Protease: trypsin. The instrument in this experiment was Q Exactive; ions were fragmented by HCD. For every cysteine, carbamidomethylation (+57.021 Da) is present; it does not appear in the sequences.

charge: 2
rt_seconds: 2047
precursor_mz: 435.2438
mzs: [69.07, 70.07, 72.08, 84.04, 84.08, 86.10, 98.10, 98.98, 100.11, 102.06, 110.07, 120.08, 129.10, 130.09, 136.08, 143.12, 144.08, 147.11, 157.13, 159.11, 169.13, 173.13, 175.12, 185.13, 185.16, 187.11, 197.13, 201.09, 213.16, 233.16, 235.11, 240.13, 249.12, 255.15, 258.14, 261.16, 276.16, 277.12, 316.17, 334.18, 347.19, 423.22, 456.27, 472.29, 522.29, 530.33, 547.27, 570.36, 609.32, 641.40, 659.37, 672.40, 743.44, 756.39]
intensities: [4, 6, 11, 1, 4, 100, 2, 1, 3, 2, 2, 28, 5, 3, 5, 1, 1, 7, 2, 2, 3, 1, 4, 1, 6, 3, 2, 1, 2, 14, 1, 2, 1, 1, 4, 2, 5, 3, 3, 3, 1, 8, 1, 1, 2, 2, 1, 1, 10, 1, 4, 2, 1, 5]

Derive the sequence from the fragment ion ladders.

The neutral mass calculated from the precursor m/z 435.2438 and charge 2+ is 868.473 Da.

In the y series, reading runs from the C-terminus and begins at water plus a proton (19.018):
y1 147.11: +128.09 = K
y2 276.16: +129.05 = E
y3 423.22: +147.06 = F
y4 522.29: +99.07 = V
y5 609.32: +87.03 = S
y6 756.39: +147.07 = F
Last y ion to MH+: 113.09 = L/I

IFSVFEK is the matched peptide, and its calculated mass is 868.469 Da. Note that the steps do not separate L from I.

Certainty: almost certain, 99%
Annotation: 147.11 y1 +K | 276.16 y2 +E | 423.22 y3 +F | 522.29 y4 +V | 609.32 y5 +S | 756.39 y6 +F | 261.16 b2 +IF | 129.10 y1-18 | 130.09 y1-17 | 258.14 y2-18 | 233.16 a2 | 159.11 internal SV-28 | 187.11 internal SV | 235.11 internal FS | 249.12 internal FE-28 | 277.12 internal FE | 316.17 internal FSV-18 | 334.18 internal FSV | 72.08 immonium V | 84.04 immonium E-18 | 84.08 immonium K-17 | 86.10 immonium L/I | 102.06 immonium E | 120.08 immonium F